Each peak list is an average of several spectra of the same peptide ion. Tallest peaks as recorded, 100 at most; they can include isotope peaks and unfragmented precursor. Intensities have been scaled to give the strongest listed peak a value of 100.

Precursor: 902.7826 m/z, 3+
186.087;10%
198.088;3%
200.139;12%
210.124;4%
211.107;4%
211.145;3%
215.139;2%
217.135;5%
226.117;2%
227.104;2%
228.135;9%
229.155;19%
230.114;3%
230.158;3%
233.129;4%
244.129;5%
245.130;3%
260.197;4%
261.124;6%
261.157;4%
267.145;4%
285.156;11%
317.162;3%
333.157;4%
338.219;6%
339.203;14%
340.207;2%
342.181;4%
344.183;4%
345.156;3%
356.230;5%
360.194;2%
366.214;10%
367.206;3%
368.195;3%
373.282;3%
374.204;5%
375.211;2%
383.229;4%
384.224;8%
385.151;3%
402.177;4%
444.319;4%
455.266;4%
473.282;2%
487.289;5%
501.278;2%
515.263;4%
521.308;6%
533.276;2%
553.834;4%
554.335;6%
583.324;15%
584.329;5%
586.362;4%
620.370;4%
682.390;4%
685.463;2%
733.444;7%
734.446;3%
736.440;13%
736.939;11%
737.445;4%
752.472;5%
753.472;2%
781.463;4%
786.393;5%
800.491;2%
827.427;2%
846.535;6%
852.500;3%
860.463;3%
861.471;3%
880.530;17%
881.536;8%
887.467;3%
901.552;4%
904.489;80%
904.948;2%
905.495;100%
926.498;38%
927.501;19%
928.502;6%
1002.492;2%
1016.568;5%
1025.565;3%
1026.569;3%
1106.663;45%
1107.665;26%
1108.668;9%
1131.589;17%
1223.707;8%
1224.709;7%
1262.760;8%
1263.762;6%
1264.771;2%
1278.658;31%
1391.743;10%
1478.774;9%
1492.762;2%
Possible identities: {"EYAALGM[Oxidation]KSNFSLFDDTDQLALLK": "good"}
PTMs: oxidation on M7
Monoisotopic mass: 2705.3258 Da
Intensity explained: 10%
Backbone bonds with an ion: 10 of 23
Peak identities:
260.197 → y2
373.282 → y3
444.319 → y4
685.463 → y6
800.491 → y7
1016.568 → y9
1131.589 → y10
1278.658 → y11
1391.743 → y12
1478.774 → y13

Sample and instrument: Species of origin: Escherichia coli. MS/MS fragmentation: HCD.